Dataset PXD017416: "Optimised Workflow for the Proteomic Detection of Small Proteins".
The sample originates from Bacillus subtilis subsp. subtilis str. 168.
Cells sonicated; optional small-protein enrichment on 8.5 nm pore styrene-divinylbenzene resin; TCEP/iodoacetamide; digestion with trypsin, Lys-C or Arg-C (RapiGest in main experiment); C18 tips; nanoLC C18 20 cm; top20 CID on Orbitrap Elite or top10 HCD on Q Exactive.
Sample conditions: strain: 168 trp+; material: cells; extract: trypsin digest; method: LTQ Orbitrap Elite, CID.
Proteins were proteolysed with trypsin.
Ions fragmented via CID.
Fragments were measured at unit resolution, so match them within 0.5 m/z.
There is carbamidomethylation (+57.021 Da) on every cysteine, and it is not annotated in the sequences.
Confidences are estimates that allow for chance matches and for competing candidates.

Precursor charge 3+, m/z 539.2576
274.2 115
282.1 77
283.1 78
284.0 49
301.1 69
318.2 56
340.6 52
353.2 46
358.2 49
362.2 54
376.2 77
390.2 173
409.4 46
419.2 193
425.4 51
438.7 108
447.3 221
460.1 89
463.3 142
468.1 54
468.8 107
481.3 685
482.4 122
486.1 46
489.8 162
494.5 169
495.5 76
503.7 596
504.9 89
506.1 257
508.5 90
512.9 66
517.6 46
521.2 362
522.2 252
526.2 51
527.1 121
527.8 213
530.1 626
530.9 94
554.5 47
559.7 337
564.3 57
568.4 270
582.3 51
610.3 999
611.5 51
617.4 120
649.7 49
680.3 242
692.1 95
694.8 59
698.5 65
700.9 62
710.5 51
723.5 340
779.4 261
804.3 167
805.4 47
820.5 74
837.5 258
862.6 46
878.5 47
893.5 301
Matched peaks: y3 = 318.2; y4 = 481.3; y5 = 610.3; y6 = 723.5; y7 = 837.5; y7++ = 419.2; y8++ = 468.8; y9++ = 526.2; y12++ = 700.9; b6 = 680.3; b7 = 779.4; b7++ = 390.2; b8 = 893.5; b8++ = 447.3; b9++ = 503.7; b10++ = 568.4; y4-H2O = 463.3; y7-NH3 = 820.5; y4 M+1 = 482.4; y5 M+1 = 611.5
Top hit: SKYDADVNLEYNGK, 99%
Modifications: none
Formula: C70H106N18O26
Monoisotopic mass: 1614.7526 Da
Matched intensity: 51%
Bond coverage: 8 of 13
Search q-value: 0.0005
Protein: Phosphocarrier protein HPr (ptsH, P08877)
Position in protein: 27-40
Precursor neutral mass: 1614.751 Da
Cleavage: one end was not made by the enzyme